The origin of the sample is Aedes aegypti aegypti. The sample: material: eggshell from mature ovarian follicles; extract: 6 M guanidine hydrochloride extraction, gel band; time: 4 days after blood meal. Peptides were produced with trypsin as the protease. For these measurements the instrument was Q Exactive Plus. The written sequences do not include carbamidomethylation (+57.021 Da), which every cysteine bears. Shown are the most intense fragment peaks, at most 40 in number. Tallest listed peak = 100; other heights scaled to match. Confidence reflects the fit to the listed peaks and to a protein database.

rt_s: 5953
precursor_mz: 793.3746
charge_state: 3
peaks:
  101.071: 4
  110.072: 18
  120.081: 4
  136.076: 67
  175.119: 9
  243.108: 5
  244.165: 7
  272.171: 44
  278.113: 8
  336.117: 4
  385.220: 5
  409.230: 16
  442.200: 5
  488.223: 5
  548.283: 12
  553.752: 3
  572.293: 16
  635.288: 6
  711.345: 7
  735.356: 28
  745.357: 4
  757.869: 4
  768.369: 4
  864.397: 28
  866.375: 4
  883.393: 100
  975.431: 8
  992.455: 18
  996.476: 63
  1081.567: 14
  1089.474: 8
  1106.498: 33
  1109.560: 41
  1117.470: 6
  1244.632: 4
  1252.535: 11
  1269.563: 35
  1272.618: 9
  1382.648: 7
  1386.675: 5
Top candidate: REVYYGDIIYNQEYYHPR
Confidence in the match: very strong
Mods: none; Chemical formula: C110H152N28O32; Mass error: -4.5 ppm; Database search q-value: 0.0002; Measured neutral mass: 2377.102 Da; Residues whose order the peaks leave open: R1-V3
Fragment assignments: y1 = 175.119, y2 = 272.171, y3 = 409.230, y4 = 572.293, y5 = 735.356, y6 = 864.397, y7 = 992.455, y8 = 1106.498, y8++ = 553.752, y9 = 1269.563, y9++ = 635.288, y10 = 1382.648, b3 = 385.220, b4 = 548.283, b5 = 711.345, b6 = 768.369, b7 = 883.393, b7++ = 442.200, b8 = 996.476, b9 = 1109.560, b10 = 1272.618, b11 = 1386.675, b12++ = 757.869, y7-NH3 = 975.431, y7-NH3++ = 488.223, y8-NH3 = 1089.474, y9-NH3 = 1252.535, b7-NH3 = 866.375, a9 = 1081.567, a10 = 1244.632, int. NQ = 243.108, int. YN = 278.113, int. YGD = 336.117, imm(Q) = 101.071, imm(H) = 110.072, imm(Y) = 136.076